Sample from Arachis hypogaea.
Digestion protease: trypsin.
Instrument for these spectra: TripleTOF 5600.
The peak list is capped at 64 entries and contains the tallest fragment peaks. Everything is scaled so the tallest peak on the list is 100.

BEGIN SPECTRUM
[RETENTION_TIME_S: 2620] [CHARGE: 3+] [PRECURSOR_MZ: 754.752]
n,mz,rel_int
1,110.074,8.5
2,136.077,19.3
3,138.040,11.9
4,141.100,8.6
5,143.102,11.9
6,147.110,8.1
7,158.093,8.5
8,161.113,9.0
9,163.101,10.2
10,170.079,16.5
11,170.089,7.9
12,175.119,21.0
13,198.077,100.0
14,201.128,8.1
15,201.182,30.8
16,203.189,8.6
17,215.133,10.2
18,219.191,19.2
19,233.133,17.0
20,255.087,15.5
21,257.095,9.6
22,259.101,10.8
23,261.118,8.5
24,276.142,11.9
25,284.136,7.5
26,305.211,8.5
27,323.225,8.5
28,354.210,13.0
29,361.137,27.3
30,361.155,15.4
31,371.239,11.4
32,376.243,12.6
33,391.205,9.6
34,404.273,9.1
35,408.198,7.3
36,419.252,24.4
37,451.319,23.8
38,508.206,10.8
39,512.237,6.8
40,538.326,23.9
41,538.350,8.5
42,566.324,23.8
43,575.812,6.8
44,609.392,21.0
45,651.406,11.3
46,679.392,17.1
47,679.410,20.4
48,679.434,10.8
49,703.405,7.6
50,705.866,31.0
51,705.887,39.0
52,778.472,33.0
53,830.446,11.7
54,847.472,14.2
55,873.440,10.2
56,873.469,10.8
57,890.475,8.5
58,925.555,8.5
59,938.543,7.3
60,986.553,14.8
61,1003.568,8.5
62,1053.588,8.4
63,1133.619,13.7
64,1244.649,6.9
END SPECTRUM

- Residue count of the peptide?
  Number of residues: 15.

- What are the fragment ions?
  451.319,y1 +K[+304.2054]
538.350,y2 +S
609.392,y3 +A
938.543,y6 +ESI
419.252,b1 +[+304.2054]-N
566.324,b2 +F
679.410,b3 +L
778.472,b4 +V
925.555,b5 +F
1053.588,b6 +Q
538.326,a2
651.406,a3
305.211,cleaved tag

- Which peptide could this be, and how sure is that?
  [+304.2054]-NFLVFQGDVESIASK[+304.2054]
Estimated confidence: 99%

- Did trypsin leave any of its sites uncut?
  Missed cleavages: none.

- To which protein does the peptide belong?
  Structural maintenance of chromosomes protein (Ahy_B02g058606, A0A445AEY8), residues 149 to 163.

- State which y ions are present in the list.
  y1, y2, y3 and y6.